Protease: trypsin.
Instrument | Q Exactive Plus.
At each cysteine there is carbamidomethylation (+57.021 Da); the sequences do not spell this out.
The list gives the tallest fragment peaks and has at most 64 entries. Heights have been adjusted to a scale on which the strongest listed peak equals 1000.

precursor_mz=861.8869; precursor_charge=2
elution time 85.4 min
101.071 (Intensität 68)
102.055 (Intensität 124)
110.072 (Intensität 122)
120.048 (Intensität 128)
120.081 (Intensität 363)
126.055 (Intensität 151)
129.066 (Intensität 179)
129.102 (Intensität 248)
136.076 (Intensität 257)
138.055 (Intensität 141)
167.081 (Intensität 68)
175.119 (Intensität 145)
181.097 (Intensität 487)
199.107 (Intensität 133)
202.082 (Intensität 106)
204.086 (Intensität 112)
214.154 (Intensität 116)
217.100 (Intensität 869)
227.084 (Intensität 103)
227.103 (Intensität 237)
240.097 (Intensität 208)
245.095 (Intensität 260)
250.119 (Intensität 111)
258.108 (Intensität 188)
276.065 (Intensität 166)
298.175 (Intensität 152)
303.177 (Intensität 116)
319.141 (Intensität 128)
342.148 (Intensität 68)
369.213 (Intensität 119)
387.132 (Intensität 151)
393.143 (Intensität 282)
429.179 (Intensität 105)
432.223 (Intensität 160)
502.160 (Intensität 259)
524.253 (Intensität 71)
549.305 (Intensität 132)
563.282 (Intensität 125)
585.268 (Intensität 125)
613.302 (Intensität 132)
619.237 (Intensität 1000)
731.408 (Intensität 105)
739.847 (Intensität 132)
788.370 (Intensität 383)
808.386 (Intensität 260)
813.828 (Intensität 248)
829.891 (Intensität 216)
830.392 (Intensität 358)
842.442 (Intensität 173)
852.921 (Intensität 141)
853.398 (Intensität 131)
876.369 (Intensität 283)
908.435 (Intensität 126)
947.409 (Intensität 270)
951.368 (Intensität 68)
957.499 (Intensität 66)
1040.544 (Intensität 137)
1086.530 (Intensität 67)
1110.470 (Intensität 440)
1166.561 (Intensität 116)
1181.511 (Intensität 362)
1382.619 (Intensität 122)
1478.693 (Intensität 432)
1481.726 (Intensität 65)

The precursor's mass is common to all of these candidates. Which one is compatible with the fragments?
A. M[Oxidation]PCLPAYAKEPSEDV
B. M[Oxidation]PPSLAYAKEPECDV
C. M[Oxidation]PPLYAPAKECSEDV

Answer: B
Matched b and y ions by option: 4 for A, 13 for B and 5 for C.

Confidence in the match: 0.99
What each peak is: [(102.06, "Imm-E"), (120.05, "a1"), (136.08, "Imm-Y"), (181.10, "b2-64"), (199.11, "int(EP-28)"), (217.10, "a2"), (227.08, "b2-18"), (227.10, "int(EP)"), (245.10, "b2"), (276.07, "int(CD)"), (298.18, "int(PSL)"), (342.15, "b3"), (369.21, "int(PSLA)"), (387.13, "int(PEC)"), (393.14, "y3"), (429.18, "b4"), (502.16, "int(PECD)"), (524.25, "b5-18"), (549.31, "b6-64"), (613.30, "b6"), (619.24, "y5"), (739.85, "y13^2"), (788.37, "y14^2"), (829.89, "parent-64^2"), (830.39, "parent-64^2 M+1"), (876.37, "y7"), (947.41, "y8"), (1040.54, "b10-64"), (1086.53, "b10-18"), (1110.47, "y9"), (1181.51, "y10"), (1478.69, "y13")]